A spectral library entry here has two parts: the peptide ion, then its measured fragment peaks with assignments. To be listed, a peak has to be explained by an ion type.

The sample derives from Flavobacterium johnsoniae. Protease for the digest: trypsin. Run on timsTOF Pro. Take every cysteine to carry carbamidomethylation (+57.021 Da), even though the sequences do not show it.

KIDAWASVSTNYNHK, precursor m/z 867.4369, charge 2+
357.213, 42 = b3
428.251, 19 = b4
597.307, 14 = b5-NH3
614.334, 18 = b5
685.366, 35 = b6
772.406, 21 = b7
858.438, 16 = precursor-H2O++
858.926, 48 = precursor-NH3++
863.398, 54 = y7
962.467, 10 = y8
1049.497, 32 = y9
1605.763, 40 = y14
1733.853, 999 = precursor
Confidence in the match: almost certain

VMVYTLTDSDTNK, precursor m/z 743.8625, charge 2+
231.116, 180 = b2
330.184, 414 = b3
394.177, 65 = int. MVY
419.137, 77 = int. TDSD
477.233, 228 = y4
594.295, 180 = b5
662.260, 94 = y6-NH3
679.293, 235 = y6
780.336, 999 = y7
875.404, 56 = y8-H2O
893.419, 715 = y8
905.449, 89 = b8-H2O
994.476, 766 = y9
1140.502, 82 = y10-NH3
1157.534, 899 = y10
1238.602, 149 = y11-H2O
1239.574, 58 = y11-NH3
1256.588, 228 = y11
Confidence in the match: almost certain